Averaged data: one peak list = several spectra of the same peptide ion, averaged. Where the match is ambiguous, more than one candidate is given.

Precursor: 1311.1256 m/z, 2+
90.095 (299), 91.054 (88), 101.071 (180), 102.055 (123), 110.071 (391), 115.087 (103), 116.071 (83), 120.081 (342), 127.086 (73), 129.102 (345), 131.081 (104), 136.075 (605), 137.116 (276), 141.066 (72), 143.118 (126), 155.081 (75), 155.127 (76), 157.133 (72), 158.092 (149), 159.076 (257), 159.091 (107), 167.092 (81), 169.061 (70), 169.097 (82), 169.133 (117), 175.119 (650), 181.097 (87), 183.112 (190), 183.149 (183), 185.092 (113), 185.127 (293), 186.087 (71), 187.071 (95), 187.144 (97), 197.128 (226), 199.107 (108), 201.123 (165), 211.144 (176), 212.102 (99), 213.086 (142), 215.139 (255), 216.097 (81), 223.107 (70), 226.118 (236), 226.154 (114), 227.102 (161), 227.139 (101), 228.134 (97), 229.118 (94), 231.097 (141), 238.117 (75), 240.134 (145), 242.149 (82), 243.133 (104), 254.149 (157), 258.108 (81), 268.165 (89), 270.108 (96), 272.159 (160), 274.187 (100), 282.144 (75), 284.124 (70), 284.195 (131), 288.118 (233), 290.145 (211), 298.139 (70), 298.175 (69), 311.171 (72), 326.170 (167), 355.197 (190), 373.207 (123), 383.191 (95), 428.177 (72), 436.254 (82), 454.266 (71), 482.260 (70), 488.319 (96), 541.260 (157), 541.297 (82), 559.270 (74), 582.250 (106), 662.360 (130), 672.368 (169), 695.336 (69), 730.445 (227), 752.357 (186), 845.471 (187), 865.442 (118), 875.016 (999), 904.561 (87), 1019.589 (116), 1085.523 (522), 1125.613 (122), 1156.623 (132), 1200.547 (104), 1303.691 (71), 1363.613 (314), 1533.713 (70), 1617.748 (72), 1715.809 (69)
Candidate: SALTEGLEVM(+57.02)GIYDGYLGLYEDR
Conf.: 95%
Next best: none
Modifications: carbamidomethylation on M10
Theoretical neutral mass: 2620.2367 Da
Bond coverage: 14 of 22
From protein: ATP-dependent 6-phosphofructokinase isozyme 1 (pfkA, P0A796)
Protein positions: 27-49
Species: Escherichia coli
Stretches of unproven order: S1-A2, E5-G6, L7-M10, G11-I12, G15-Y16, Y20-E21
Peak annotations: y1+ = 175.119, imm Y = 136.075, y9+ = 1085.523, y11+ = 1363.613, b2+ = 159.076, TEG internal = 288.118, y2+ = 290.145, b4-H2O+ = 355.197, y6+ = 752.357, b3+ = 272.159, b3-H2O+ = 254.149, b6-H2O+ = 541.260, y1-NH3+ = 158.092, LGL internal = 284.195, b4+ = 373.207, imm E = 102.055, y7+ = 865.442, y4+ = 582.250, a2+ = 131.081, y10+ = 1200.547, TEG-H2O internal = 270.108, b6+ = 559.270, b2-H2O+ = 141.066, y13+ = 1533.713, y5+ = 695.336

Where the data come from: Species sampled: Escherichia coli. Precursors were fragmented using HCD.